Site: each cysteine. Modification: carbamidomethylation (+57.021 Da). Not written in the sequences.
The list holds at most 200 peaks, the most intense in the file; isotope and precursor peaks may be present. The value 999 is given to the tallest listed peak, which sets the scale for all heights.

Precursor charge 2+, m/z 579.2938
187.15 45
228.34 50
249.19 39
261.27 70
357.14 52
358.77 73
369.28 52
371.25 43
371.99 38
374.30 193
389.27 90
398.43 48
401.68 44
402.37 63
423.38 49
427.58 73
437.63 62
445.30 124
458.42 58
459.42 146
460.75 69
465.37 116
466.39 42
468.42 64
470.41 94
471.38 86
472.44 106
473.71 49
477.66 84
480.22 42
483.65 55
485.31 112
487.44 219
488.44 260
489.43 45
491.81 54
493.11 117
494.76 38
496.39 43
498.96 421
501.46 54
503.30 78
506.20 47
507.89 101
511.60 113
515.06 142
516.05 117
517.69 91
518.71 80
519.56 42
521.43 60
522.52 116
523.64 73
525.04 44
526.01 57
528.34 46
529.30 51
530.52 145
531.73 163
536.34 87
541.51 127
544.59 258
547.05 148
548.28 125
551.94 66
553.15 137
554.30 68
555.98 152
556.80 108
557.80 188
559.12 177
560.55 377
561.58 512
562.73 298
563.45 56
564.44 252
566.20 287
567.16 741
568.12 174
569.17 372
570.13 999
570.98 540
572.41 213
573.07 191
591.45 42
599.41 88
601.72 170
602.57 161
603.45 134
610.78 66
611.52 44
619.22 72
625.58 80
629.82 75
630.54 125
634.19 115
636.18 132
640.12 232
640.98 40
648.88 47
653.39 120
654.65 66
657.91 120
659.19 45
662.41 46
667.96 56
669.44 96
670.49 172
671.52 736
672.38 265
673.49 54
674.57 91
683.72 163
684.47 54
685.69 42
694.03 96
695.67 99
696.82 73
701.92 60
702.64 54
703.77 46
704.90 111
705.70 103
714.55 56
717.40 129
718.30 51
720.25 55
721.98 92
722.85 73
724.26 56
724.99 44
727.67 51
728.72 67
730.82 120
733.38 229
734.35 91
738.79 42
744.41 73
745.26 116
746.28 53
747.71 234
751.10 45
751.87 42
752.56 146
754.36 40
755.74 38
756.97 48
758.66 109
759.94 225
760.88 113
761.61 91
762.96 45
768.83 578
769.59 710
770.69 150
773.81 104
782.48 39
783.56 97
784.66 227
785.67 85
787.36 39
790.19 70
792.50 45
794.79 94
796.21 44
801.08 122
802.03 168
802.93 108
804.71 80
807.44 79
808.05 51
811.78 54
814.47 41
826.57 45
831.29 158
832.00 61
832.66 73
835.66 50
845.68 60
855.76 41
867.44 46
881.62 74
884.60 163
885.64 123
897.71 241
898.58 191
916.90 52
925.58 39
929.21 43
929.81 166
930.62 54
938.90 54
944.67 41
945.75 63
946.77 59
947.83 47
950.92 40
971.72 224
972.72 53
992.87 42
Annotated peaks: b2 (228.34); y4 (389.27); y5 (488.44); y5 iso1 (489.43); b5 (528.34); p-H2O++ (570.13); b6 (599.41); y7 (630.54); b7 (670.49); b8-NH3 (752.56); b8 (769.59); b8 iso1 (770.69); b9 (884.60); b10 (971.72); b10 iso1 (972.72)
Match: NLVSNAAVDSPA
Estimated confidence: 98%
Close rivals: none in contention
Chemical formula: C48H80N14O19 | Monoisotopic mass: 1156.5724 Da | Precursor mass error: +0.5 ppm | Matched intensity: 14% | Order not fixed by the main ion series: N1-L2, V3-N5, P11-A12

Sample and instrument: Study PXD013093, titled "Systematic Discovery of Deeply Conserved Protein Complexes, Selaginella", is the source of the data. The sample is from Selaginella moellendorffii. Recorded for this sample: run type: fraction series; material: green tissue; extract: native protein extract, size exclusion chromatography; fraction: SEC fraction 30. Protease used: trypsin. Instrument for these spectra: Orbitrap Fusion Lumos. Fragment masses are of low resolution, good to about 0.5 m/z.